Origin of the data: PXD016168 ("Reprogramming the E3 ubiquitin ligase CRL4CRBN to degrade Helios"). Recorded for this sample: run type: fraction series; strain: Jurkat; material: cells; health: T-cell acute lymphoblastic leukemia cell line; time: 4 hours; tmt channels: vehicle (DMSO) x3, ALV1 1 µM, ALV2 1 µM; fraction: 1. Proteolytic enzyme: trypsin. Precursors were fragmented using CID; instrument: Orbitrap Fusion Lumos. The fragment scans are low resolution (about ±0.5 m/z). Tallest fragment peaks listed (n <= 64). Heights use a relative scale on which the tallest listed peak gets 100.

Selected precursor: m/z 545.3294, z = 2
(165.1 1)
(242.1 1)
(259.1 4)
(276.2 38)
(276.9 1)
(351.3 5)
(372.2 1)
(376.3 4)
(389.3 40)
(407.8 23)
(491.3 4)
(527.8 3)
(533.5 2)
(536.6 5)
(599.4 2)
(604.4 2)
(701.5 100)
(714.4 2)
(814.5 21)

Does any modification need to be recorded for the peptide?
Yes, the peptide has a TMT 6/10/11-plex tag on K7.

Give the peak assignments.
376.3 (y1+ +K(+229.16)), 491.3 (y2+ +D), 604.4 (y3+ +L), 701.5 (y4+ +P), 351.3 (y4++), 814.5 (y5+ +L), 407.8 (y5++), 276.2 (b2+ +FQ), 389.3 (b3+ +L), 599.4 (b5+ +PL), 714.4 (b6+ +D), 259.1 (b2-NH3+), 372.2 (b3-NH3+), 536.6 (precursor-H2O++)

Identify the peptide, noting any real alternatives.
- FQLPLDK(+229.16)	very strong, 99%

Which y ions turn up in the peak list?
y1, y2, y3, y4 and y5.